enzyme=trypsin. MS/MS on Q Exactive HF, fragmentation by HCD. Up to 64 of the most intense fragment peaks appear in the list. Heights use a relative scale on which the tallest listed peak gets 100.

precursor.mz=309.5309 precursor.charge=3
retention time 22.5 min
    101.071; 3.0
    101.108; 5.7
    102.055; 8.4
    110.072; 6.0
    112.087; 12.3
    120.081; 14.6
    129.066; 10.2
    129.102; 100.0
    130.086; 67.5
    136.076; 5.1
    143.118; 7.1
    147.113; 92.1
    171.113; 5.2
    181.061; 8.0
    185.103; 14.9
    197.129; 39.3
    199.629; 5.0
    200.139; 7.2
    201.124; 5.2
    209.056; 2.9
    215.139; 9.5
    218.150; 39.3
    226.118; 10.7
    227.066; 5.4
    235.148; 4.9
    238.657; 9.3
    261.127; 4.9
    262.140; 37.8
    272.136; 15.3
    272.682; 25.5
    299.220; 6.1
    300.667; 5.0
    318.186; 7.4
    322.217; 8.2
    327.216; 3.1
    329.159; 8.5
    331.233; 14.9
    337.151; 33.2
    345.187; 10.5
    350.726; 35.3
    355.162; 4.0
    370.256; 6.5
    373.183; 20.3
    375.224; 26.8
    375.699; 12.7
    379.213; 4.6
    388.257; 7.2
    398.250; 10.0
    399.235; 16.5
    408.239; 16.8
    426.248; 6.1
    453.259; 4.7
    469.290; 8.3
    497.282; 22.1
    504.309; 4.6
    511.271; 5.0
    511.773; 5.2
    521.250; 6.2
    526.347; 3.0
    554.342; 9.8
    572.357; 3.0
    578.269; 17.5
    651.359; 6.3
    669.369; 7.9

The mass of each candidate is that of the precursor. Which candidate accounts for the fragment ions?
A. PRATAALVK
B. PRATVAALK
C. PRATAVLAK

Best fit: C

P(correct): 99%
Marked peaks: 101.108 [immonium K], 112.087 [immonium R-NH3], 129.102 [y1-H2O], 130.086 [y1-NH3], 147.113 [y1], 200.139 [y2-H2O], 201.124 [y2-NH3], 218.150 [y2], 331.233 [y3], 398.250 [a4], 408.239 [b4-H2O], 426.248 [b4], 469.290 [a5], 497.282 [b5]